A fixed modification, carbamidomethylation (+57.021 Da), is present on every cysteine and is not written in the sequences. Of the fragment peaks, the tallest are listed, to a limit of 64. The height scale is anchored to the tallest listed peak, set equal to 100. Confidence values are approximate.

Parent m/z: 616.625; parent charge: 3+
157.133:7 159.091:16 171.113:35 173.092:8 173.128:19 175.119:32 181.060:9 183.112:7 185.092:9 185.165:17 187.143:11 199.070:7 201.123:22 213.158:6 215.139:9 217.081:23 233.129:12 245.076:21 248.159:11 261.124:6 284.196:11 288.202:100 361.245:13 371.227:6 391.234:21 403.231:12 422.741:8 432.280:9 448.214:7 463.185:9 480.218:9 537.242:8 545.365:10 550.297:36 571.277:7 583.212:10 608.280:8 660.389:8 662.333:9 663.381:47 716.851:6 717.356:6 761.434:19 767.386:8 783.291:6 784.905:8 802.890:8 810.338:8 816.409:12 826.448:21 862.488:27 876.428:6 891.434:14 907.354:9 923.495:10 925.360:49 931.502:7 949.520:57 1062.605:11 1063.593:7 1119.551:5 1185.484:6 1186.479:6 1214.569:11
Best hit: AAAEHGASDDPYLFDLR (99%)
Modified residues: none | Formula: C81H118N22O28 | Calculated monoisotopic mass: 1846.8486 Da | Matched intensity: 39% | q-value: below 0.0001 | Protein: Uncharacterized protein (SPO1128, Q5LUC6) | Location: 178-194 | Taxon: Ruegeria pomeroyi | Precursor neutral mass: 1846.853 Da | Order not fixed by the main ion series: A1-H5, S8-D9
Peak assignments:
157.133 7 ?
159.091 16 ?
171.113 35 ?
173.092 8 ?
173.128 19 ?
175.119 32 y1
181.060 9 ?
183.112 7 ?
185.092 9 ?
185.165 17 ?
187.143 11 ?
199.070 7 ?
201.123 22 ?
213.158 6 ?
215.139 9 ?
217.081 23 ?
233.129 12 ?
245.076 21 ?
248.159 11 ?
261.124 6 ?
284.196 11 ?
288.202 100 y2
361.245 13 ?
371.227 6 ?
391.234 21 ?
403.231 12 y3
422.741 8 ?
432.280 9 ?
448.214 7 ?
463.185 9 b10 2+
480.218 9 b5
537.242 8 b6
545.365 10 ?
550.297 36 y4
571.277 7 ?
583.212 10 ?
608.280 8 b7
660.389 8 ?
662.333 9 ?
663.381 47 y5
716.851 6 ?
717.356 6 ?
761.434 19 ?
767.386 8 ?
783.291 6 ?
784.905 8 ?
802.890 8 ?
810.338 8 b9
816.409 12 ?
826.448 21 y6
862.488 27 ?
876.428 6 ?
891.434 14 ?
907.354 9 b10-H2O
923.495 10 y7
925.360 49 b10
931.502 7 ?
949.520 57 ?
1062.605 11 ?
1063.593 7 ?
1119.551 5 ?
1185.484 6 b12
1186.479 6 b12 M+1
1214.569 11 ?

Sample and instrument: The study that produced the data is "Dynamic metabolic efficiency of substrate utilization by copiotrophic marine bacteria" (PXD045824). The study's record names Alteromonas macleodii and Ruegeria pomeroyi DSS-3. Experimental condition: strain: DSS-3; material: cells; medium: acetate. Protease used: trypsin. Spectra were acquired on Orbitrap Fusion.